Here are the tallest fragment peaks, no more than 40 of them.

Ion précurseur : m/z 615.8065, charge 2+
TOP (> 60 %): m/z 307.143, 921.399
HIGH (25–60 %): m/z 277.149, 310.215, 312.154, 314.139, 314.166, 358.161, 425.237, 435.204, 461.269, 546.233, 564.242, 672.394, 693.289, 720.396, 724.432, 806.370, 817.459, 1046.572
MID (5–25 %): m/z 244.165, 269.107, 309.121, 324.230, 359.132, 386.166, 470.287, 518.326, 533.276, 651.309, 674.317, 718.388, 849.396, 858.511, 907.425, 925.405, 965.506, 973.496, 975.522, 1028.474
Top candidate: (+26.02)-LGIDLEEGAC(+57.02)K
Assignment confidence: very likely, 90%
Other possibilities: none
Modified residues: an acetaldehyde adduct on the N-terminus and carbamidomethylation on C10
Calculated mass: 1229.5962 Da
Share of listed intensity explained: 37%
Bond coverage: 6 of 10
Protein: T-complex protein 1 subunit theta (CCT8, Q94K05)
Species: Arabidopsis thaliana
Observed mass: 1229.598 Da
Order not fixed by the main ion series: L1-I3, G8-A9, C10-K11
Fragment ions: 307.14: y2, 435.20: y4, 564.24: y5, 693.29: y6, 806.37: y7, 921.40: y8, 310.22: b3, 425.24: b4, 546.23: y5-18, 358.16: int DLE

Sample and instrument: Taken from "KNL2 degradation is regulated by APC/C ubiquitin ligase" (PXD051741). Taxonomy: Arabidopsis thaliana. Sample details: extract: IgG bead affinity purification, in-gel tryptic digest. Digestion of the proteins employed trypsin. The peptides were measured on maXis.